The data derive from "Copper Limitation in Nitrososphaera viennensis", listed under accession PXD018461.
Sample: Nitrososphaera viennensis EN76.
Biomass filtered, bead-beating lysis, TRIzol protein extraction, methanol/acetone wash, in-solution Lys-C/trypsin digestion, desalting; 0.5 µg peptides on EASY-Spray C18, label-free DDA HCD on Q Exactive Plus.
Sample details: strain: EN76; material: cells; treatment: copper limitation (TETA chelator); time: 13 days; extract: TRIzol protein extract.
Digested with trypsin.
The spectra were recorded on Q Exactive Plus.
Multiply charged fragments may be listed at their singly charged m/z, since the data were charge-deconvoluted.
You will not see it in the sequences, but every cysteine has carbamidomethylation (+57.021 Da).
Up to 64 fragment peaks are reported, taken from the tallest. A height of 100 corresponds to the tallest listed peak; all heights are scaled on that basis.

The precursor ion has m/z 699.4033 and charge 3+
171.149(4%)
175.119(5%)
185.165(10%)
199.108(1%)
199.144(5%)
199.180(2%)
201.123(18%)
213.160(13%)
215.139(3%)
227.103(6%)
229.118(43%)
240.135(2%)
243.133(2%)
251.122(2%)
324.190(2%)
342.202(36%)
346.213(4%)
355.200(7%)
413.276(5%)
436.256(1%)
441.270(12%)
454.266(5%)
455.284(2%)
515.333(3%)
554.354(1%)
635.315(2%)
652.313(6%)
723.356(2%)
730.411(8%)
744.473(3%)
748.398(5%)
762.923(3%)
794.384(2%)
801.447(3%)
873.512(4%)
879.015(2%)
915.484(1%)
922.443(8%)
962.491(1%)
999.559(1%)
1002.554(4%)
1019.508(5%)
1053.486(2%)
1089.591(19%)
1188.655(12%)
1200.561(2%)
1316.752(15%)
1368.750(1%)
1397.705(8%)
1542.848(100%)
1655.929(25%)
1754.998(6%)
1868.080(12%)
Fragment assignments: {"y1": 175.12, "y4": 515.33, "y6": 744.47, "y7": 873.51, "y8": 1002.55, "y9": 1089.59, "y10": 1188.66, "y11": 1316.75, "y13": 1542.85, "y14": 1655.93, "y15": 1755.00, "y16": 1868.08, "b2": 229.12, "b3": 342.20, "b4": 441.27, "b5": 554.35, "y13-H2O^2+": 762.92, "b3-H2O": 324.19, "a2": 201.12, "a4": 413.28, "int IV-CO": 185.17, "int PE-CO": 199.11, "int IV": 213.16, "int EI-CO": 215.14, "int PE": 227.10, "int EI": 243.13, "int PEK": 355.20, "int PEKV": 454.27, "int EIVI": 455.28}
Top hit: VEIVIPEKVSEETKNILR (0.99)
Theoretical neutral mass: 2095.1889 Da
Precursor mass error: -0.4 ppm
Backbone bonds with an ion: 12 of 17
Residues whose order the peaks leave open: V1-E2, P6-E7, T13-K14, N15-L17